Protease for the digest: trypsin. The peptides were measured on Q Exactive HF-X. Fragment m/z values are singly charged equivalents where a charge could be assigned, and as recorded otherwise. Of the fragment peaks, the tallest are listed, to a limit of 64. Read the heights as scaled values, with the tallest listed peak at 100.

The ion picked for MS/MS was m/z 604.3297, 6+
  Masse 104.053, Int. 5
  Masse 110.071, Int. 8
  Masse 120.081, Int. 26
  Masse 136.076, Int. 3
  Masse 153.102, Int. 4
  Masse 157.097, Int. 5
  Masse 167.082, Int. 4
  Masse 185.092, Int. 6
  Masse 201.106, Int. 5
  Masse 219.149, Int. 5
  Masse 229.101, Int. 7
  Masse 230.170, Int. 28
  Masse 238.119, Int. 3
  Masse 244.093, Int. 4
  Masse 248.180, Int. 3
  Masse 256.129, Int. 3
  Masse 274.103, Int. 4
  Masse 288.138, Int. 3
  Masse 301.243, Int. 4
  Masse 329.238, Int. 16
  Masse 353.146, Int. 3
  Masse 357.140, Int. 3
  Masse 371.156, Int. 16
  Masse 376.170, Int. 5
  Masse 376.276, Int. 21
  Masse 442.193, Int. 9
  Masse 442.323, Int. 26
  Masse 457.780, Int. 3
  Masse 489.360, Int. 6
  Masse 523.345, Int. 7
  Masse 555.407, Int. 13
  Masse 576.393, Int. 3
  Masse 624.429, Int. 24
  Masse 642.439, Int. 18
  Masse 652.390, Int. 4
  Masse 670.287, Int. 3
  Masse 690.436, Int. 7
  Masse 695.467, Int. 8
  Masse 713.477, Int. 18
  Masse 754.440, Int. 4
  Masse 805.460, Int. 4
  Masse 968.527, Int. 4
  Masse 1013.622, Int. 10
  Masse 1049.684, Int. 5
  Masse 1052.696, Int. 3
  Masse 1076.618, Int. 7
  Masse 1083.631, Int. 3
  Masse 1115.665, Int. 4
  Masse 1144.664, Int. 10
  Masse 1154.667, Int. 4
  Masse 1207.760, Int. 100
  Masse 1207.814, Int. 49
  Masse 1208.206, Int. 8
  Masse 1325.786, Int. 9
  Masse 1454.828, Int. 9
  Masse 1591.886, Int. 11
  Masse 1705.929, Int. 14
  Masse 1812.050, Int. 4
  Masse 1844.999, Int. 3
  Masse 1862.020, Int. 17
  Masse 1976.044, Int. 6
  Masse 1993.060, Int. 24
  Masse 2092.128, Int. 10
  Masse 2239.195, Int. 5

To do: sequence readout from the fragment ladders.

The precursor, m/z 604.3297 with charge state 6+, has neutral mass 3619.935 Da.

y fragments, read from the C-terminus, starting with one water and one proton (19.018):
y1 376.276: +357.258 = K(+229.16)
y2 489.360: +113.084 = L/I
y3 576.393: +87.033 = S
y4 690.436: +114.043 = N
y5 805.460: +115.024 = D
y6 968.527: +163.067 = Y
y7 1325.786: +357.259 = K(+229.16)
y8 1454.828: +129.042 = E
y9 1591.886: +137.058 = H
y10 1705.929: +114.043 = N
y ion 1862.020: +156.091 = a gap, perhaps R, or G + V
y ion 1993.060: +131.040 = M
y ion 2092.128: +99.068 = V
y ion 2239.195: +147.067 = F
Difference between MH+ and the last y ion: 1381.75 = a gap, not read here

b ions: N-terminus first, starting mass one proton (1.007):
b1 329.238: +328.231 = V with the terminal +229.16
b2 442.323: +113.085 = L/I
b3 555.407: +113.084 = L/I
b4 642.439: +87.032 = S
b5 713.477: +71.038 = A
b ion 1083.631: +370.154 = a gap, not read here
b ion 1154.667: +71.036 = A

Across the two ladders, b 1154.667 to the complement of y 2239.195: 228.09 = a gap, perhaps M + P, or N + N

Partial sequence: (tmt)-VLLSA<370.154>A<228.09>FVM<156.091>NHEK(tmt)YDNSLK(tmt). Each L may be isoleucine.

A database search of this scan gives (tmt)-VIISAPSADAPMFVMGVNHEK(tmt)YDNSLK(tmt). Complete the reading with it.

Gap 370.154 -> PSAD (370.149)
Gap 228.09 -> PM (228.093)
Gap 156.091 -> GV (156.090)
The whole peptide comes to 3619.935 Da, against 3619.935 measured.

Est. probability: 0.99
Peaks accounted for: imm(M) = 104.05 | imm(H) = 110.07 | imm(F) = 120.08 | imm(Y) = 136.08 | internal GV = 157.10 | internal PS-18 = 167.08 | internal PS = 185.09 | internal PM-28 = 201.11 | internal PM = 229.10 | cleaved tag = 230.17 | internal SAP-18 = 238.12 | internal SAP = 256.13 | internal SAD = 274.10 | internal VMG = 288.14 | a1 = 301.24 | b1 = 329.24 | internal PSAD = 371.16 | internal PMF = 376.17 | y1 = 376.28 | internal PSADA = 442.19 | b2 = 442.32 | y2 = 489.36 | b3 = 555.41 | y3 = 576.39 | b4-18 = 624.43 | b4 = 642.44 | y4 = 690.44 | b5-18 = 695.47 | b5 = 713.48 | y5 = 805.46 | y6 = 968.53 | b9 = 1083.63 | b10 = 1154.67 | y7 = 1325.79 | y8 = 1454.83 | y9 = 1591.89 | y10 = 1705.93 | y12-17 = 1845.00 | y12 = 1862.02 | y13-17 = 1976.04 | y13 = 1993.06 | y14 = 2092.13 | y15 = 2239.20